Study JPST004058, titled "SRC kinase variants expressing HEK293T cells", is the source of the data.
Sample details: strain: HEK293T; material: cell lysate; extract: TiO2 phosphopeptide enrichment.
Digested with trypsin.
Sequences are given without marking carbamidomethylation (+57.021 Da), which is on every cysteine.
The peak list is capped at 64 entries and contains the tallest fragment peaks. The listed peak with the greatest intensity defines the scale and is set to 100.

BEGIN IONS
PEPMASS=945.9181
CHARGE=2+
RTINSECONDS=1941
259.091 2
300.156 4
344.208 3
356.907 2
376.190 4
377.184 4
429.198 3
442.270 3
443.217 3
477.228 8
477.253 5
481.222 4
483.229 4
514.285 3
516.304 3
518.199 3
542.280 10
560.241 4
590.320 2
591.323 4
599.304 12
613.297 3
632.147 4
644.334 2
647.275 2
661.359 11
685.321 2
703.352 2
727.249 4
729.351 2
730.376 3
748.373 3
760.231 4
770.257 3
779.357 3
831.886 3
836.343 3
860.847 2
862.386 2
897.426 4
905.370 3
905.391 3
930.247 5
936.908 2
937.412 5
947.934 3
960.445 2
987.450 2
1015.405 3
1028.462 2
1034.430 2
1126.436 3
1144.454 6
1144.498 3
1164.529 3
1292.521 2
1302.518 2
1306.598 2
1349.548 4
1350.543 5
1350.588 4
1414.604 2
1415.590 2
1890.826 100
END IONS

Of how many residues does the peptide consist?
The peptide is 16 residues long.

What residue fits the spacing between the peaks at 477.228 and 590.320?
The residue matching the gap of 113.092 is leucine or isoleucine (L/I), residue mass 113.084.

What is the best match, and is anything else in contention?
VAEELGMQEY(ph)AITNDK 0.99

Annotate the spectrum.
- p, 1890.826
- b6, 599.304
- y6, 661.359
- b5, 542.280
- y4, 477.228
- y9-NH3, 1144.454
- p-NH3++, 937.412
- y11 13C, 1350.543
- b3, 300.156
- y11, 1349.548
- y3, 376.190
- a5, 514.285
- b4, 429.198
- int(AEEL), 443.217
- y8-H2O, 1015.405
- y6-NH3, 644.334
- b9, 987.450
- y14++, 860.847
- y5, 590.320
- p-H2O++, 936.908
- y10, 1292.521
- b12, 1414.604

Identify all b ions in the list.
b3, b4, b5, b6, b9 and b12.